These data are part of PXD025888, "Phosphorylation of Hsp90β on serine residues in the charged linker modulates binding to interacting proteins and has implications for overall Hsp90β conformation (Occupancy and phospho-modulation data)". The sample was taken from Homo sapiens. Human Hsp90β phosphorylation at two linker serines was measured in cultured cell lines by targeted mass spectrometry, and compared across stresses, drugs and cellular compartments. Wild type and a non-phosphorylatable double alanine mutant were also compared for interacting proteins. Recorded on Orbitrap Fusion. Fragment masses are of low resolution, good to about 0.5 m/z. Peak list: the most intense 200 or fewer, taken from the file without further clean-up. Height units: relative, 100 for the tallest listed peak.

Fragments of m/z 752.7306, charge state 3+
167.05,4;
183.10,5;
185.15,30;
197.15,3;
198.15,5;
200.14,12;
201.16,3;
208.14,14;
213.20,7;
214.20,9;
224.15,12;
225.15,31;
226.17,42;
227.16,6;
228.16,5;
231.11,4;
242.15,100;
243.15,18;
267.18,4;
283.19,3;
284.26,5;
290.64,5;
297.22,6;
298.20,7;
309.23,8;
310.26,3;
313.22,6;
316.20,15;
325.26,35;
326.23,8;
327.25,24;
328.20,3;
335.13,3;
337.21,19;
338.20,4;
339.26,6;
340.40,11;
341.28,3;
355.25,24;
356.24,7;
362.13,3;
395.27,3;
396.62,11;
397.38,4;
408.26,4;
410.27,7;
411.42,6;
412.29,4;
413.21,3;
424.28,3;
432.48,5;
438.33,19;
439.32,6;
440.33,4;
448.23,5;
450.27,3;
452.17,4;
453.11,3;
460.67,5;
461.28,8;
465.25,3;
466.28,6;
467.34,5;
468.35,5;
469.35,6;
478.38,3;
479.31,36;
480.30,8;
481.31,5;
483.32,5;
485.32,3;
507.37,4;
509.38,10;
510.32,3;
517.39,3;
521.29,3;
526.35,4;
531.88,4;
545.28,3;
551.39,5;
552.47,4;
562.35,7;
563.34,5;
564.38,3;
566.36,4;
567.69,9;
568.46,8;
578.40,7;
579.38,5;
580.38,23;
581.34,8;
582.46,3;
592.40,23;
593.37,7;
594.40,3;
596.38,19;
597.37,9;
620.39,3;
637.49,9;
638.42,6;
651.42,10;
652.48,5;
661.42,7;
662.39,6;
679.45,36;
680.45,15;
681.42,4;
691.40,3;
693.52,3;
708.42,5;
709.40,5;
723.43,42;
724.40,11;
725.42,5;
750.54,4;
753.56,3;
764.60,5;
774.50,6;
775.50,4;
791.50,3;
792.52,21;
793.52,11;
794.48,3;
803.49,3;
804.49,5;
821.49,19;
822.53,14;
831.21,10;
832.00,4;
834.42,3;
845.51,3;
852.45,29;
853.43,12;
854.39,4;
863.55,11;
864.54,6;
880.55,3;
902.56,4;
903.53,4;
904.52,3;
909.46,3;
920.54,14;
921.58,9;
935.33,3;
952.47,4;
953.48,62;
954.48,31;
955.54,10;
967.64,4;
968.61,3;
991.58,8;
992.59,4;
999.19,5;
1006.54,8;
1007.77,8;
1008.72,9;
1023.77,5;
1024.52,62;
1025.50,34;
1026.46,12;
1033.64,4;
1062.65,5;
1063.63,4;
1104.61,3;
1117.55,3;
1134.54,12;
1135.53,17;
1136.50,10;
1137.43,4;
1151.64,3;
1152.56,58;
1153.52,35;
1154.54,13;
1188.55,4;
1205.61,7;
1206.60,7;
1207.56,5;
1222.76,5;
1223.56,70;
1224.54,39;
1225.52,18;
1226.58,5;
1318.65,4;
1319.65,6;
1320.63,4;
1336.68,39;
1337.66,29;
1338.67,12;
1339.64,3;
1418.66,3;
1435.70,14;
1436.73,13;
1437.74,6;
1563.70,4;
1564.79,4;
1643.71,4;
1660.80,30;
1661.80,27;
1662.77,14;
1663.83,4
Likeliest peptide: LQPGSLPQVLAQATEMLYMR(+10)
Confidence: 0.99
PTMs: a heavy SILAC label on R20 | Bond coverage: 16 of 19 | Protein match: Nuclear cap-binding protein subunit 1 (NCBP1, Q09161) | Protein positions: 382-401 | Protein's organism: Homo sapiens | Order not shown by the fragments: L1-Q2, G4-S5, P7-Q8
What each peak is: 242.15 [b2], 1223.56 [y10], 1024.52 [y8], 953.48 [y7], 1152.56 [y9], 723.43 [y5], 1224.54 [y10 iso1], 1336.68 [y11], 479.31 [y3], 1153.52 [y9 iso1], 1025.50 [y8 iso1], 954.48 [y7 iso1], 225.15 [b2-NH3], 185.15 [y1], 1660.80 [y14], 852.45 [y6], 1337.66 [y11 iso1], 1661.80 [y14 iso1], 592.40 [y4], 821.49 [b8], 596.38 [b6], 1135.53 [y9-NH3], 316.20 [y2], 1435.70 [y12], 920.54 [b9], 1436.73 [y12 iso1], 853.43 [y6 iso1], 224.15 [b2-H2O], 1134.54 [y9-H2O], 724.40 [y5 iso1], 831.21 [y14++], 1136.50 [y9-NH3 iso1], 214.20 [a2], 921.58 [b9 iso1], 597.37 [b6 iso1], 1006.54 [y8-H2O], 461.28 [y3-H2O], 480.30 [y3 iso1], 593.37 [y4 iso1], 578.40 [b6-H2O], 466.28 [b5-NH3], 339.26 [b3], 483.32 [b5], 804.49 [b8-NH3], 902.56 [b9-H2O], 1033.64 [b10], 465.25 [b5-H2O], 834.42 [y6-H2O], 1104.61 [b11], 803.49 [b8-H2O]